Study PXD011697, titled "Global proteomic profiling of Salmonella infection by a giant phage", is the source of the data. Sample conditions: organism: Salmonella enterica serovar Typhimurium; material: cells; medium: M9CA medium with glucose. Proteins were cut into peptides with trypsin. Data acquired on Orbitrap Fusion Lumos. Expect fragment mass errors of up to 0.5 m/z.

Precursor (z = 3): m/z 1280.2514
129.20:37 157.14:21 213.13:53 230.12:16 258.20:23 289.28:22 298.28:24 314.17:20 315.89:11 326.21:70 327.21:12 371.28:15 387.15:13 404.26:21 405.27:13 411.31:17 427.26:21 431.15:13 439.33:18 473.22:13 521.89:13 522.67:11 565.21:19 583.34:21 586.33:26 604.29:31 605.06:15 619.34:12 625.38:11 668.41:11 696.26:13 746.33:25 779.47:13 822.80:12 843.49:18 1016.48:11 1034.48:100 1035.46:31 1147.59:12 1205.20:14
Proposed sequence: GVTPDIIM[Oxidation]PTGNEETETGEKFEDNALPW[Dioxidation]DSIDAAK (weak, 40%)
Measured neutral mass: 3837.732 Da
Fragment annotation:
1034.48 y9
129.20 a2 or y1-H2O
604.29 y6
1035.46 y9 isotope
586.33 y6-H2O
258.20 b3
289.28 y3
404.26 y4
157.14 b2
583.34 b6
843.49 b8
230.12 a3
387.15 y4-NH3
1147.59 y10
1016.48 y9-H2O
668.41 a7